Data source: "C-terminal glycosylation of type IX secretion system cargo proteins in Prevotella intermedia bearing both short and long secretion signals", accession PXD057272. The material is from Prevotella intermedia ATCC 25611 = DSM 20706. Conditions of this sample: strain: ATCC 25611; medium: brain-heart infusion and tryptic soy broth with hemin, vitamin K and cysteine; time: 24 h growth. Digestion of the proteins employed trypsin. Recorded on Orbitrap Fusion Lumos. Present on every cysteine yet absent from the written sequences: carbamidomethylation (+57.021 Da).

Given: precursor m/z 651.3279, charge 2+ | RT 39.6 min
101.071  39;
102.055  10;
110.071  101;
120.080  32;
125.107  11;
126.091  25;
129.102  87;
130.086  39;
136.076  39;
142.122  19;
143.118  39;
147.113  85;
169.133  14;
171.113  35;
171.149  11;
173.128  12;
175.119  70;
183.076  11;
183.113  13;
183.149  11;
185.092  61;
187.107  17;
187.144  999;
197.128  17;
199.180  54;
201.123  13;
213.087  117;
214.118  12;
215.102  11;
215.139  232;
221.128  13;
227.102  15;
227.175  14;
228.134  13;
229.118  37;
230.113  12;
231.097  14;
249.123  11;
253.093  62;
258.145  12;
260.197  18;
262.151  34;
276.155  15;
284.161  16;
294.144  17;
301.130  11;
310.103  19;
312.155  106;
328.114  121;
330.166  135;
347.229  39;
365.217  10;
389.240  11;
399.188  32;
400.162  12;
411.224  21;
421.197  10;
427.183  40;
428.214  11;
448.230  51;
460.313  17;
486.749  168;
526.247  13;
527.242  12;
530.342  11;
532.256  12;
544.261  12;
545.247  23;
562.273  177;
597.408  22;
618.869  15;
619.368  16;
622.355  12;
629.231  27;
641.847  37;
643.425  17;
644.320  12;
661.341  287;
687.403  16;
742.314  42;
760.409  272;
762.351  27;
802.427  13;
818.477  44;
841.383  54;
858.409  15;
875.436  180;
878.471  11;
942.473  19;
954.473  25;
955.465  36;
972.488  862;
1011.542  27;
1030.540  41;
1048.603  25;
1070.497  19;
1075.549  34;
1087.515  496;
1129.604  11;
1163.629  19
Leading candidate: TIDPDVVNWSR (very high)
Modifications: none; Formula: C57H88N16O19; Precursor mass error: +0.1 ppm; Share of listed intensity explained: 74%; Cleavage: one end was not made by the enzyme
Ion assignments: 175.119 is y1; 185.092 is internal-DP-CO; 187.107 is internal-DV-CO; 187.144 is a2; 197.128 is b2-H2O; 201.123 is internal-ID-CO; 213.087 is internal-DP; 214.118 is internal-VN; 215.102 is internal-DV; 215.139 is b2; 229.118 is internal-ID; 262.151 is y2; 301.130 is internal-NW; 312.155 is b3-H2O; 328.114 is internal-DPD; 330.166 is b3; 411.224 is internal-PDVV; 427.183 is internal-DPDV; 428.214 is internal-DVVN; 448.230 is y3; 486.749 is y8++; 544.261 is y9++; 545.247 is y4-NH3; 562.273 is y4; 644.320 is y5-NH3; 661.341 is y5; 760.409 is y6; 858.409 is y7-NH3; 875.436 is y7; 954.473 is y8-H2O; 955.465 is y8-NH3; 972.488 is y8; 1070.497 is y9-NH3; 1087.515 is y9